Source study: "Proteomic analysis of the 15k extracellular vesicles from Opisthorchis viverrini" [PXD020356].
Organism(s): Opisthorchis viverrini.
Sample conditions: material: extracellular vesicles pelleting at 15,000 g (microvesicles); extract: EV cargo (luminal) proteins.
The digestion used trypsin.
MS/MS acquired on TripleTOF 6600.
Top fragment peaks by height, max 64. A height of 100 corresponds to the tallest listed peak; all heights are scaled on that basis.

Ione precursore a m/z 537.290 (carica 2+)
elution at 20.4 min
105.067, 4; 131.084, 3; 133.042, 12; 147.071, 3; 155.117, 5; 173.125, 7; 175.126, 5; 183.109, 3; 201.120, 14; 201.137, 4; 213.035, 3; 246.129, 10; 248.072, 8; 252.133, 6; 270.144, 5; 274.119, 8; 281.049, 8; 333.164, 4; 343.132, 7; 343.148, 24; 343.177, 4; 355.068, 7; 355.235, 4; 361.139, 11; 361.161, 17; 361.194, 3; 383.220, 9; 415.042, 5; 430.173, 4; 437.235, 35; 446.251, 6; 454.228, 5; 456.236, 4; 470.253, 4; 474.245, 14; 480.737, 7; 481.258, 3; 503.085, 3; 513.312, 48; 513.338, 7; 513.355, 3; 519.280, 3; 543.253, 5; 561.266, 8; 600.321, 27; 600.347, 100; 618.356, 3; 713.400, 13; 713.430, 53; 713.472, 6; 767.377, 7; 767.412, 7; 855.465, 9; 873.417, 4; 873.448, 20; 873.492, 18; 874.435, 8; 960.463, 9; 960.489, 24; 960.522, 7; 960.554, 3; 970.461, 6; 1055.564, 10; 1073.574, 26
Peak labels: {"y5": 600.347, "y6": 713.430, "y4": 513.312, "y7^2": 437.235, "p": 1073.574, "y8": 960.489, "b3-H2O": 343.148, "y7": 873.448, "b3": 361.161, "b2": 201.120, "b4": 474.245, "C(cam) immonium": 133.042, "int. C(+57.02)I-CO": 246.129, "y7-H2O": 855.465, "int. SC(+57.02)": 248.072, "b5": 561.266, "int. C(+57.02)I": 274.119, "a2": 173.125, "b5-H2O": 543.253, "a3": 333.164, "b4-H2O": 456.236, "b2-H2O": 183.109}
Peptide call: LSC(+57.02)ISPQLR
Confidence: 0.99
Close rivals: none
PTMs: carbamidomethylation on C3
Molecular formula: C45H80N14O14S
Backbone bonds with an ion: 5 of 8
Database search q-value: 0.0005
Taxon: Opisthorchis viverrini